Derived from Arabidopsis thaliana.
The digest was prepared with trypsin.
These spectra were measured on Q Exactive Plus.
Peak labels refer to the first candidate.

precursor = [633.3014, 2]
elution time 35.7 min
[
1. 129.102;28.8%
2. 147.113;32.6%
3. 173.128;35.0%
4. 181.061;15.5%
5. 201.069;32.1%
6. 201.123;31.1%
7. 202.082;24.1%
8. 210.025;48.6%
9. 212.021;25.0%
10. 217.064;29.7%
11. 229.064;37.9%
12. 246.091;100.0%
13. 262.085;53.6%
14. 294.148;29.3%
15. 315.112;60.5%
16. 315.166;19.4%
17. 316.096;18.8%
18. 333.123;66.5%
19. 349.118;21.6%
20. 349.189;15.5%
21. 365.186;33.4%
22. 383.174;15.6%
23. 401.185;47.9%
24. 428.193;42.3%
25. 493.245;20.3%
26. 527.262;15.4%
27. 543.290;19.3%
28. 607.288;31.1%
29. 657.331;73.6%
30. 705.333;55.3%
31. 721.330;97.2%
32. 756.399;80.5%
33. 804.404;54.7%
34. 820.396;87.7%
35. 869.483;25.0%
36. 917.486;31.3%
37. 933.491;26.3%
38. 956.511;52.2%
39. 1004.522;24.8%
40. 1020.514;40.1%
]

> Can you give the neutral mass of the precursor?
1264.588 Da, the result of (m/z minus 1.00728) times 2.

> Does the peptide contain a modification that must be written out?
Yes - oxidation on M10.

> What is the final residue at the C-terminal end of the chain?
Residue: lysine (K).

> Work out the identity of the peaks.
ion	m/z
y1-H2O+	129.102
y1+	147.113
internal SL-CO	173.128
internal SL	201.123
internal NS	202.082
b2-NH3+	229.064
b2+	246.091
y2+	294.148
b3-H2O+	315.112
internal NSL	315.166
b3-NH3+	316.096
b3+	333.123
y3+	365.186
b4-H2O+	428.193
y4+	493.245
b5-H2O+	527.262
y5-CH4SO+	543.290
y5+	607.288
y6-CH4SO+	657.331
y6+	721.330
y7-CH4SO+	756.399
y7+	820.396
y8-CH4SO+	869.483
y8+	933.491
y9-CH4SO+	956.511
y9+	1020.514

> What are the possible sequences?
- MNSLVNNQAM(ox)K, 99%